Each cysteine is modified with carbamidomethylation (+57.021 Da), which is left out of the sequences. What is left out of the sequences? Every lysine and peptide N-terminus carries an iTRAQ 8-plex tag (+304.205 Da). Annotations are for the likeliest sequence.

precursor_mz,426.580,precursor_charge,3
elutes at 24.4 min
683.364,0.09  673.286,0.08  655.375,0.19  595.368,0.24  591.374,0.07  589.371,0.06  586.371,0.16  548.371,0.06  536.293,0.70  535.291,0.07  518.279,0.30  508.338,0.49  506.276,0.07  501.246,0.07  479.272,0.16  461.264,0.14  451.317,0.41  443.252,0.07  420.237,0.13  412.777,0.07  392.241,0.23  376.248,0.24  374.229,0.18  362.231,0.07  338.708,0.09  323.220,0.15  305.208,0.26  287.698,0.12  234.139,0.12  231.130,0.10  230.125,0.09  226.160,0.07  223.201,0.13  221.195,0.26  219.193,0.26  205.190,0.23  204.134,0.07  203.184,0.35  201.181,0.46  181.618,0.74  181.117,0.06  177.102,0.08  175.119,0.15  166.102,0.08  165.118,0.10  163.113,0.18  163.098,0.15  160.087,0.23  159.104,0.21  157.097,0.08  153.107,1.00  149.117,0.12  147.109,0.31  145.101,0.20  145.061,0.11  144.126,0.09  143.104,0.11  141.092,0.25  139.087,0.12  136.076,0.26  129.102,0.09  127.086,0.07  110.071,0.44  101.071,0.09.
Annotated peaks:
536.293 b3
508.338 y2
451.317 y1
518.279 b3-H2O
305.208 whole tag
595.368 y3
392.241 b1
479.272 b2
461.264 b2-H2O
683.364 b4
226.160 y1^2
Interpretation: SSGFSGK 0.98
PTMs: only the fixed ones | Chemical formula: C42[13C]14H92N14[15N]2O17 | Intensity explained: 25% | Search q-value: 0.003 | From protein: Probable ATP-dependent RNA helicase DDX46 (DDX46, A0A452G5M9) | Position in protein: 770-776 | Observed mass: 1276.718 Da | Stretches of unproven order: none

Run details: Taxonomy: Capra hircus. Protease used: trypsin. Instrument = Q Exactive HF.